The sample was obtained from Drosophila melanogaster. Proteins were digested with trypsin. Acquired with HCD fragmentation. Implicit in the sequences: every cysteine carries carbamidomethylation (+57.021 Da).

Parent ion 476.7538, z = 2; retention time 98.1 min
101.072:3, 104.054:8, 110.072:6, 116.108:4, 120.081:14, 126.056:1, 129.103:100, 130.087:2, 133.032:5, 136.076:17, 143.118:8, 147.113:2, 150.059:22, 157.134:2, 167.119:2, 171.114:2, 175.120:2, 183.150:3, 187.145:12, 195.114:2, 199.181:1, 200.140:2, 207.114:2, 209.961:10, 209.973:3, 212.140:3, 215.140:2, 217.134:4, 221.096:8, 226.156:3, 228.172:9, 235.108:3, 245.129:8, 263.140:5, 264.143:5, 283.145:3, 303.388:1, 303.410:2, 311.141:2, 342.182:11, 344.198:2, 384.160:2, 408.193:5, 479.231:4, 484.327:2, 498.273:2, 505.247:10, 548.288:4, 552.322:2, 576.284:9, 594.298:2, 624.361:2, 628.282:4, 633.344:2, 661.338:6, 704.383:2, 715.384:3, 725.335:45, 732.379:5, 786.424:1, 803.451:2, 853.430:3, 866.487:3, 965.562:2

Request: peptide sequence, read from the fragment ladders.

Precursor (2+) at m/z 476.7538: neutral mass 951.493 Da.

y ladder, read from the C-terminal end, beginning with water plus a proton (19.018):
y1 150.059: +131.041 = M
y2 221.096: +71.037 = A
y3 384.160: +163.064 = Y
y5 628.282: +244.122 = a gap, perhaps F + P, or L/I + M
y6 725.335: +97.053 = P
y7 853.430: +128.095 = K
Delta (MH+ - last y): 99.07 = V

Reading from the N-terminal end, the b series starts at a proton (1.007):
b2 228.172: +227.165 = a gap, perhaps K + V
b? 803.451: +575.279 = a stretch that the mass alone does not identify
From the last b ion up to MH+ less water: 131.04 = M

From these steps alone: VKP[244.122 Da]YAM.

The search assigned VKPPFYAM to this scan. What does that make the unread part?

Gap 244.122 -> PF (244.121)
The whole peptide comes to 951.489 Da, against 951.493 measured.

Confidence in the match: firm, 99%
What each peak is: 150.059 (y1 +M), 221.096 (y2 +A), 384.160 (y3 +Y), 628.282 (y5 +PF), 725.335 (y6 +P), 853.430 (y7 +K), 228.172 (b2 +VK), 803.451 (b7), 552.322 (b5-NH3), 715.384 (b6-NH3), 786.424 (b7-NH3), 342.182 (PPF internal), 408.193 (PFY internal), 479.231 (PFYA internal), 505.247 (PPFY internal), 576.284 (PPFYA internal), 104.054 (imm. M), 120.081 (imm. F), 136.076 (imm. Y)